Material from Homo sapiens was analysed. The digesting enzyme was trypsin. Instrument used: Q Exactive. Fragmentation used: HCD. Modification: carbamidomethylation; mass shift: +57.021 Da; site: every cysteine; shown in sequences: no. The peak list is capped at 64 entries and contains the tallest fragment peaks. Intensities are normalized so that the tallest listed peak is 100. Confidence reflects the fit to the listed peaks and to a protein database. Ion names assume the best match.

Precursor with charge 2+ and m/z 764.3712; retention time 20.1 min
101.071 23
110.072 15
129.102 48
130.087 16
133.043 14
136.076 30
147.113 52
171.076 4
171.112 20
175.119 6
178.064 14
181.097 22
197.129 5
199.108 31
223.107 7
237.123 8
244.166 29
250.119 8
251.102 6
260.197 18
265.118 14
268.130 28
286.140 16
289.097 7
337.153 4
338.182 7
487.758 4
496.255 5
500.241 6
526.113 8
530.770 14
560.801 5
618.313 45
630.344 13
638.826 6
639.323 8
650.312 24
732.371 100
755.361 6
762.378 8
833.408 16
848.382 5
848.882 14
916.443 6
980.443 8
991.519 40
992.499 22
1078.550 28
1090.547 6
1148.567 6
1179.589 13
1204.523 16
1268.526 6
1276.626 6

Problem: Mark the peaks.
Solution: y1 +K = 147.113, y2 +I = 260.197, y10(2+) = 650.312, b4 = 500.241, b6 +VY = 762.378, b7 +A = 833.408, b8 +M(ox) = 980.443, b10 +CQ = 1268.526, y1-18 = 129.102, y1-17 = 130.087, y10-64(2+) = 618.313, b8-64 = 916.443, precursor-64(2+) = 732.371, precursor-18(2+) = 755.361, immonium Q = 101.071, immonium C(cam) = 133.043, immonium Y = 136.076

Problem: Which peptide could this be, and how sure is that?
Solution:
- LDDRVYAM(ox)CQIK (confidence 99%)

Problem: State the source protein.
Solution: Protein transport protein Sec24B (SEC24B, O95487), residues 1095 to 1106.